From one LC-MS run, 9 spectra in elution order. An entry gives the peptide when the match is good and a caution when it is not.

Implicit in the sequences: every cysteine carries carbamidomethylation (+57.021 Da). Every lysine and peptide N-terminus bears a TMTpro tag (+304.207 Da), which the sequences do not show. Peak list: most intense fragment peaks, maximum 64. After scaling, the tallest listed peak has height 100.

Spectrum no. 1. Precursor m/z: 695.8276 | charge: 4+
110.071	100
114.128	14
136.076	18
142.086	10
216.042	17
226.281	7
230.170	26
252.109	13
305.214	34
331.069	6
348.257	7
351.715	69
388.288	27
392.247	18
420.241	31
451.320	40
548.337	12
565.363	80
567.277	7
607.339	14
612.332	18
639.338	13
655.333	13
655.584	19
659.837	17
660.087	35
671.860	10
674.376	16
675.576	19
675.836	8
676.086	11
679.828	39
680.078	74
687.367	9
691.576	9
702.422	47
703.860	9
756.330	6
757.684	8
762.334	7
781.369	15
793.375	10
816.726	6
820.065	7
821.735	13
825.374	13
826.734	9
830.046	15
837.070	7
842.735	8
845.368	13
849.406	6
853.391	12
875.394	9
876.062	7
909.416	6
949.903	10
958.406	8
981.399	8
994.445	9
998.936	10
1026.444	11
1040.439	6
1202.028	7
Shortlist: {"DM(ox)YDKEY(ph)Y(ph)SVHNK": 0.90, "DM(ox)YDKEY(ph)YS(ph)VHNK": 0.05}
Same sequence; the site is what is uncertain.
Explained intensity: 59%
Cleavages seen: 9 of 12
Protein's organism: Homo sapiens
Order taken from the database: Y3-D4, Y8-V10
Annotated peaks (best match):
110.071: imm H
565.363: y2
680.078: p-64(4+) iso1
351.715: y3(2+)
702.422: y3
451.320: y1
679.828: p-64(4+)
305.214: cleaved tag
420.241: b1
392.247: a1
136.076: imm Y
216.042: imm Y(ph)
781.369: b4-64
825.374: b7(2+)
639.338: b5(2+)
845.368: b4
252.109: internal HN
548.337: y2-17
703.860: b6(2+)
691.576: p-17(4+)
981.399: b9-18(2+)
567.277: b2
331.069: internal Y(ph)S

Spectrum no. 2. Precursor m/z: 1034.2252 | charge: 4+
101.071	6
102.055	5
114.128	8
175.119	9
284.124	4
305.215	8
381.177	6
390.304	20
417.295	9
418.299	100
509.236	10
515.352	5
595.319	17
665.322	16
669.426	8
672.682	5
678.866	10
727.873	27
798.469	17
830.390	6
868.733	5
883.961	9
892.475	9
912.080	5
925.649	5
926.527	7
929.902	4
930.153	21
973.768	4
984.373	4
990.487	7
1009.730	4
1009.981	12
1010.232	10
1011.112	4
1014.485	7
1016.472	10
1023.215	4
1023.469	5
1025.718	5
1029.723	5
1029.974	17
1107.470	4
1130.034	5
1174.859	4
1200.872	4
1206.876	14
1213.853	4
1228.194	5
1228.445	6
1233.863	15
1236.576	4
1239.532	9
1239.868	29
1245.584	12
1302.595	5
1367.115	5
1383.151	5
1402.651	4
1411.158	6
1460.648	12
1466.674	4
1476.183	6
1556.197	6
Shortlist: {"LPPGEQCEGEEDTEY(ph)MTPSSRPLRPLDTSQSSR": 0.80, "LPPGEQCEGEEDTEYMT(ph)PSSRPLRPLDTSQSSR": 0.15}
Same sequence; the site is what is uncertain.
Protein's organism: Homo sapiens
Annotated peaks (best match):
418.299: b1
1239.868: y32(3+) iso1
390.304: a1
595.319: y16(3+)
798.469: b5
1029.974: p-17(4+)
665.322: y6
1009.981: p-98(4+) iso1
678.866: y12(2+)
1010.232: p-98(4+) iso2
509.236: internal PPGEQ
1239.532: y32(3+)
175.119: y1
883.961: y16-17(2+)
892.475: y16(2+)
669.426: b4
305.215: cleaved tag
926.527: b6
990.487: y9
381.177: internal PPGE
830.390: y21(3+)
101.071: imm Q
102.055: imm E
1367.115: y23(2+)
672.682: y18(3+)
1130.034: y19(2+)
1029.723: p-18(4+)
868.733: y22(3+)
515.352: b2
1302.595: y22(2+)
973.768: y25(3+)
929.902: y32(4+)
1009.730: p-98(4+)
284.124: internal PGE
1236.576: y21-17(2+)

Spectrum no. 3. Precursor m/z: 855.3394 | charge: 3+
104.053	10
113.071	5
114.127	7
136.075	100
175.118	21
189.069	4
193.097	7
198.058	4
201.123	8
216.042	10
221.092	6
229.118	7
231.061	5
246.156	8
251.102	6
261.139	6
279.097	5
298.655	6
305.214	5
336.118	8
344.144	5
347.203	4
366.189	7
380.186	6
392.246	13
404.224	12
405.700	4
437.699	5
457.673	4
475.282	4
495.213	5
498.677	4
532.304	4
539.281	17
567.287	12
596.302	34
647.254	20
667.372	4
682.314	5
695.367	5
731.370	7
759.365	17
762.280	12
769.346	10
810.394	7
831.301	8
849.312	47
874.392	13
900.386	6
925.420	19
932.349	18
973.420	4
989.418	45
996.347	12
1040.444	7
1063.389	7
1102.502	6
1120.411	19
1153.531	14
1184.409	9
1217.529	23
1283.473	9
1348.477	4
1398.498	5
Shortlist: {"SM(ox)GYDDLDYGMM(ox)SDY(ph)GTAR": 0.95, "SM(ox)GYDDLDYGM(ox)MSDY(ph)GTAR": 0.05}
Same sequence; the site is what is uncertain.
Explained intensity: 85%
Cleavages seen: 17 of 18
Protein's organism: Homo sapiens
Order taken from the database: G10-M11
Annotated peaks (best match):
136.075: imm Y
849.312: y7
989.418: b6
596.302: b3
1217.529: b8
175.118: y1
647.254: y5
925.420: b6-64
1120.411: y10-64
932.349: y8-64
539.281: b2
759.365: b4
1153.531: b8-64
874.392: b5
392.246: b1
762.280: y6
996.347: y8
404.224: y4
216.042: imm Y(ph)
104.053: imm M
1283.473: y11-64
1184.409: y10
246.156: y2
201.123: internal DL-28
336.118: internal GYD
831.301: y7-18
731.370: a4
810.394: b5-64
193.097: internal GY-28
229.118: internal DL
1063.389: y9-64
1102.502: b7
251.102: internal YD-28
221.092: internal GY
231.061: internal DD
279.097: internal YD
344.144: internal DDL
305.214: cleaved tag
695.367: b4-64
1398.498: y12-64
189.069: internal GM
475.282: b2-64
347.203: y3
498.677: y8(2+)
532.304: b3-64

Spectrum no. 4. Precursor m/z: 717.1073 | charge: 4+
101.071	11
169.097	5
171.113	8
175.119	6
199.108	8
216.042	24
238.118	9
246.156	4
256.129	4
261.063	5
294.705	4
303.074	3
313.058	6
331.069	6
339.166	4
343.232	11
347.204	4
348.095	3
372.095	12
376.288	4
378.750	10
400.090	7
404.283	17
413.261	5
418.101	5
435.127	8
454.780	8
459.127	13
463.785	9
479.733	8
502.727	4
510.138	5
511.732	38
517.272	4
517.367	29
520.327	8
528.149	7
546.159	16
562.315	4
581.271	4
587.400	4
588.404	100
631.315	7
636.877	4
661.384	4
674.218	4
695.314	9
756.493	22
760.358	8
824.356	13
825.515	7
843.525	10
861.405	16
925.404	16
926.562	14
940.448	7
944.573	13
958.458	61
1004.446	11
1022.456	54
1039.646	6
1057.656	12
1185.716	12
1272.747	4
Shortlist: {"VLAPASTLQSSY(ph)QIPTENSM(ox)TAR": 0.95}
Explained intensity: 85%
Cleavages seen: 17 of 22
Protein's organism: Homo sapiens
Order taken from the database: P4-A5, S11-I14, S19-M20
Annotated peaks:
588.404: b3
958.458: y9-64
1022.456: y9
511.732: y9(2+)
517.367: b2
216.042: imm Y(ph)
756.493: b5
404.283: b1
546.159: internal QSSY(ph)
861.405: y8-64
925.404: y8
926.562: b7-18
459.127: internal SY(ph)Q
944.573: b7
824.356: y7
1057.656: b8
1185.716: b9
372.095: internal Y(ph)Q
1004.446: y9-18
101.071: imm Q
843.525: b6
238.118: internal PAS-18
695.314: y6
171.113: internal PT-28
479.733: y9-64(2+)
199.108: internal PT
760.358: y7-64
825.515: b6-18
400.090: internal SSY(ph)-18
631.315: y6-64
175.119: y1
313.058: internal SY(ph)-18
1039.646: b8-18
331.069: internal SY(ph)
169.097: internal AP
418.101: internal SSY(ph)
581.271: y5
376.288: a1
502.727: y9-18(2+)
256.129: internal PAS
517.272: y5-64
347.204: y3
246.156: y2
1272.747: b10
303.074: internal SY(ph)-28

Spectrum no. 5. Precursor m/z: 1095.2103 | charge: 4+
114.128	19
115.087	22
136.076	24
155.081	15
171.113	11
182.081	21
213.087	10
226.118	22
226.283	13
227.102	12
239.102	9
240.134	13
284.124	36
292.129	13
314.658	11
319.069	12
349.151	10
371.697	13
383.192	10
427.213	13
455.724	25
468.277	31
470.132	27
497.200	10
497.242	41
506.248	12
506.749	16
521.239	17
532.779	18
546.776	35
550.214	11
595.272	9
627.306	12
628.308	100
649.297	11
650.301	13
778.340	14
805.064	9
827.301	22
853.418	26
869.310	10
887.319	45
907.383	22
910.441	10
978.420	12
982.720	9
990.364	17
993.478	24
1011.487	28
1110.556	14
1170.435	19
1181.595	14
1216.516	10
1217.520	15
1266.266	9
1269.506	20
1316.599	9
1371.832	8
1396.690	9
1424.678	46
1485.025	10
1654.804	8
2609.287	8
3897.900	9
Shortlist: {"YCPQGTVADGAPSGTGDCPDPGEVPEY(ph)PPYYQEEAGY": 0.75}
Annotated peaks:
628.308: b2
1424.678: b11
284.124: internal PGE
468.277: b1
1011.487: b6
470.132: internal PEY(ph)
853.418: b4
993.478: b6-18
136.076: imm Y
827.301: internal PEY(ph)PPY
226.118: internal GAP
182.081: y1
521.239: internal PPYY
1181.595: b8
1110.556: b7
778.340: internal PPYYQE
292.129: y3-18
649.297: internal PPYYQ
550.214: y5-18
383.192: internal PGEV
910.441: b5
1216.516: y10
239.102: y2
1396.690: a11
595.272: internal PDPGEV

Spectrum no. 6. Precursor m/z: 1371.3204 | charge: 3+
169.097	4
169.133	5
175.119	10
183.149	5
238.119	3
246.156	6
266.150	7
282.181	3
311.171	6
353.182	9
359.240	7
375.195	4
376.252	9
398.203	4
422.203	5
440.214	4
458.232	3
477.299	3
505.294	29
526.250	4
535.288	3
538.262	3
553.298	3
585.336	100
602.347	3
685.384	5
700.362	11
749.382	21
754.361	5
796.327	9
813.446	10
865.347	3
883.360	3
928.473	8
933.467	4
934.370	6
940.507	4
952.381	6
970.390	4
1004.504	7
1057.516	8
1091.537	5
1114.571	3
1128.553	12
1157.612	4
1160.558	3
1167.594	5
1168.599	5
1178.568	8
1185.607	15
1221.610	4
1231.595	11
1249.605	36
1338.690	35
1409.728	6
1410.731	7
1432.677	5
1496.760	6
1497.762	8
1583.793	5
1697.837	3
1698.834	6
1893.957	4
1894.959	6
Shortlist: {"AEPM(ox)PSASSAPPASSLY(ph)SSPVNSSAPLAEDIDPELAR": 0.50, "AEPM(ox)PSASSAPPASSLYSS(ph)PVNSSAPLAEDIDPELAR": 0.25, "AEPM(ox)PSASSAPPASS(ph)LYSSPVNSSAPLAEDIDPELAR": 0.05, "AEPM(ox)PSASSAPPAS(ph)SLYSSPVNSSAPLAEDIDPELAR": 0.05}
Same sequence; the site is what is uncertain.
Protein's organism: Homo sapiens
Annotated peaks (best match):
585.336: y5
1249.605: b10
1338.690: y12
505.294: b2
749.382: b4
1185.607: b10-64
1128.553: y10
700.362: y6
1231.595: b10-18
175.119: y1
813.446: y7
353.182: internal SAPP
376.252: b1
1178.568: b9
928.473: y8
1057.516: y9
1497.762: y14 iso1
1410.731: y13 iso1
359.240: y3
266.150: internal APP
1004.504: b7
1496.760: y14
1894.959: y18 iso1
1409.728: y13
1698.834: y16 iso1
311.171: internal PVN
246.156: y2
1091.537: b8
1583.793: y15
685.384: b4-64
1221.610: a10
526.250: internal PLAED
933.467: b6
940.507: b7-64
1893.957: y18
398.203: internal SPVN
169.097: internal AP
440.214: internal PPASS
553.298: internal PPASSL
1697.837: y16
1114.571: b9-64
282.181: internal APL
602.347: b3
1160.558: b9-18
477.299: a2

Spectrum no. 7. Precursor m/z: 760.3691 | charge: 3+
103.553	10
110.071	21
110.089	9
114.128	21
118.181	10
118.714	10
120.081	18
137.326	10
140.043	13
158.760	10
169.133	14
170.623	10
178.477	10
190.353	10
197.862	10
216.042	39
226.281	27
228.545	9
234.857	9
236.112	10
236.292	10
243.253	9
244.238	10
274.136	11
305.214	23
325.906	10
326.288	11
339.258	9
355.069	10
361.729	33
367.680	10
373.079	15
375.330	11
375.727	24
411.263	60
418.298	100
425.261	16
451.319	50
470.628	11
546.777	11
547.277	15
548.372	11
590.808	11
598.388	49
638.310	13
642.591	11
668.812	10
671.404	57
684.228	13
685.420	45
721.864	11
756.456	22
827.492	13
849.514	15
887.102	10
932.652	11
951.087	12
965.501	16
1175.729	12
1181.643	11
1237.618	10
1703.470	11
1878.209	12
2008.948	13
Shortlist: {"LPSS(ph)PVY(ph)EDAASFK": 0.85, "LPS(ph)SPVY(ph)EDAASFK": 0.15}
Same sequence; the site is what is uncertain.
Explained intensity: 39%
Cleavages seen: 7 of 13
Protein's organism: Homo sapiens
Order taken from the database: P2-V6, Y7-D9
Annotated peaks (best match):
418.298: b1
671.404: b4-98
451.319: y1
598.388: y2
685.420: y3
216.042: imm Y(ph)
305.214: cleaved tag
756.456: y4
120.081: imm F
965.501: b6
827.492: y5
684.228: internal PVY(ph)ED

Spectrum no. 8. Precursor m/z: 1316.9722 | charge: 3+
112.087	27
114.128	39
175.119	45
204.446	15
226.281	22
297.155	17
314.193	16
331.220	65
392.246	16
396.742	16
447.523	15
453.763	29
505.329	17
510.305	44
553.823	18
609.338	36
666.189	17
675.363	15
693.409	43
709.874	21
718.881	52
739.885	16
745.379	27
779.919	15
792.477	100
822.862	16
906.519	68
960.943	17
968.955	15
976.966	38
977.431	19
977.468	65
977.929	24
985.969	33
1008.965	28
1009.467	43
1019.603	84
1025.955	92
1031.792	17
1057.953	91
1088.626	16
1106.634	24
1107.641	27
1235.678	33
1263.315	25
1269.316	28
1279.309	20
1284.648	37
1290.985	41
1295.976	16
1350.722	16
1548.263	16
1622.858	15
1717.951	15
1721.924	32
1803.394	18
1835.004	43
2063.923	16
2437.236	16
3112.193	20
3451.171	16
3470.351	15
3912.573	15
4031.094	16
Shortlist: {"SISTVNLSENSSVVIPPPDYLECLS(ph)M(ox)GAAADRR": 0.65, "SISTVNLSENSSVVIPPPDY(ph)LECLSM(ox)GAAADRR": 0.25}
Same sequence; the site is what is uncertain.
Protein's organism: Homo sapiens
Annotated peaks (best match):
792.477: b5
1025.955: y18-64(2+)
1057.953: y18(2+)
1019.603: b7
906.519: b6
331.220: y2
175.119: y1
1835.004: b15
1009.467: y18-98(2+) iso1
693.409: b4
1235.678: b9
1721.924: b14
1008.965: y18-98(2+)
1107.641: b8 iso1
112.087: imm R-17
1106.634: b8
505.329: b2
314.193: y2-17
1088.626: b8-18
392.246: b1
1622.858: b13

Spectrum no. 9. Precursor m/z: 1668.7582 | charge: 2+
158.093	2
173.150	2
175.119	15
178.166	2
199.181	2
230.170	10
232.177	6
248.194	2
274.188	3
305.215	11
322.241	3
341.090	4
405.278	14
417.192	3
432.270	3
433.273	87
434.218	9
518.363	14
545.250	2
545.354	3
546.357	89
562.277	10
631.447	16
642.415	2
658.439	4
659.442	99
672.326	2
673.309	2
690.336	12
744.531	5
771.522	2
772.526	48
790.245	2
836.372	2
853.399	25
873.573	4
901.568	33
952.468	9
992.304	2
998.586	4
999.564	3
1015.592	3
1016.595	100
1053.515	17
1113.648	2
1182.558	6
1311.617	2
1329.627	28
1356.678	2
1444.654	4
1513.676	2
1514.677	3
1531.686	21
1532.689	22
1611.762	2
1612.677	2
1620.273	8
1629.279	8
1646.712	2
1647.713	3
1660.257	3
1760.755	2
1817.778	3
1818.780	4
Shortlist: {"QLIIEDPY(ph)YGNDSDFETVYQQCVR": 0.95}
Explained intensity: 92%
Cleavages seen: 23 of 23
Protein's organism: Homo sapiens
Order taken from the database: none
Annotated peaks:
1016.595: b6
659.442: b3
546.357: b2
433.273: b1
772.526: b4
901.568: b5
1329.627: y10
853.399: y6
1532.689: y12 iso1
1531.686: y12
1053.515: y8
631.447: a3
175.119: y1
405.278: a1
518.363: a2
690.336: y5
305.215: cleaved tag
562.277: y4
434.218: y3
952.468: y7
1182.558: y9
744.531: a4
1444.654: y11
1818.780: y15 iso1
998.586: b6-18
341.090: internal PY(ph)
873.573: a5
1660.257: p-17(2+)
417.192: y3-17
1817.778: y15
1514.677: y12-18 iso1
274.188: y2
999.564: b6-17
1647.713: y13 iso1
545.250: y4-17
836.372: y6-17
1646.712: y13
1356.678: b8
1311.617: y10-18
790.245: internal PY(ph)YGND
1513.676: y12-18
673.309: y5-17
642.415: b3-17
1113.648: b7
1760.755: y14
158.093: y1-17

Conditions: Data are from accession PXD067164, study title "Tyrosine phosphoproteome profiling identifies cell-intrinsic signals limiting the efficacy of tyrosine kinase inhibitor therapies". Sample origin: Homo sapiens. Sample details: material: cultured cancer cells; medium: RPMI-1640 with 10% FBS; extract: phosphotyrosine peptide immunoprecipitation then Fe-NTA enrichment. Protease for the digest: trypsin. Setup: Orbitrap Exploris 480, HCD.